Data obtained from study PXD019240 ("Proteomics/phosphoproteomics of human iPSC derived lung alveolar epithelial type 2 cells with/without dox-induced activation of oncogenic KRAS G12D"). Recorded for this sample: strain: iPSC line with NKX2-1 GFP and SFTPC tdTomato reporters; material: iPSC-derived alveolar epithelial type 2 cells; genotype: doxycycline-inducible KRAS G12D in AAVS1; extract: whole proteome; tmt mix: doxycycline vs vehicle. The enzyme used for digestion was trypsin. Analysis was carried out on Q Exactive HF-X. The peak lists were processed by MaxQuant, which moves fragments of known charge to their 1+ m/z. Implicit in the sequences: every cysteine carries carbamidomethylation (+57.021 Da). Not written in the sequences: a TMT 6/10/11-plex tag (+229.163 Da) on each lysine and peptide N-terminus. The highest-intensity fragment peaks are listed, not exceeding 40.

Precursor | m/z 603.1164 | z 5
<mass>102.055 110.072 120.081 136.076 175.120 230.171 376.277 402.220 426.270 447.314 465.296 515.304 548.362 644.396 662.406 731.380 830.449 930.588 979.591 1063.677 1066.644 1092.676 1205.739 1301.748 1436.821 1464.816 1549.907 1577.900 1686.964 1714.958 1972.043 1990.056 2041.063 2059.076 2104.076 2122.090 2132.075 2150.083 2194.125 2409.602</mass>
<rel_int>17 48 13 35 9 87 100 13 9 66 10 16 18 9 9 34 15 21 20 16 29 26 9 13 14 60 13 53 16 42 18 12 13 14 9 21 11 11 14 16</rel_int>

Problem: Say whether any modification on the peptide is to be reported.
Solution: None to report.

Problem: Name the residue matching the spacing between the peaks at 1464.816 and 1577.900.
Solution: The gap equals 113.084 and corresponds to leucine or isoleucine (L/I), which has a residue mass of 113.084.

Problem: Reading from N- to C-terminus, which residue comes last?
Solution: Lysine (K).

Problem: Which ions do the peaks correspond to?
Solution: 376.28 (y1 +K), 447.31 (y2 +A), 548.36 (y3 +T), 662.41 (y4 +N), 402.22 (b2 +DG), 515.30 (b3 +L), 731.38 (b5 +TD), 830.45 (b6 +V), 1464.82 (b9 +YNK), 1577.90 (b10 +I), 1714.96 (b11 +H), 1990.06 (b14 +MGS), 2150.08 (b15 +C), 644.40 (y4-H2O), 1972.04 (b14-H2O), 2132.08 (b15-H2O), 1436.82 (a9), 1549.91 (a10), 1686.96 (a11), 2122.09 (a15), 102.06 (immonium E), 110.07 (immonium H), 136.08 (immonium Y), 230.17 (tag ion)

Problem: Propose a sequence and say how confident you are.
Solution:
#1 DGLTDVYNKIHMGSCAENTAK (very strong, 99%)

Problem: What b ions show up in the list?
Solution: b2, b3, b5, b6, b9, b10, b11, b14 and b15.

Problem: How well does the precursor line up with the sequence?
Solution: The calculated m/z is 603.1165, so the error is -0.2 ppm.

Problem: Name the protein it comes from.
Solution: Acetyl-CoA acetyltransferase, mitochondrial (ACAT1, P24752), residues 182 to 202.

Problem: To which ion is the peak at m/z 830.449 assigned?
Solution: m/z 830.449 is due to b6, that is, the first 6 residues (DGLTDV), charge 1+.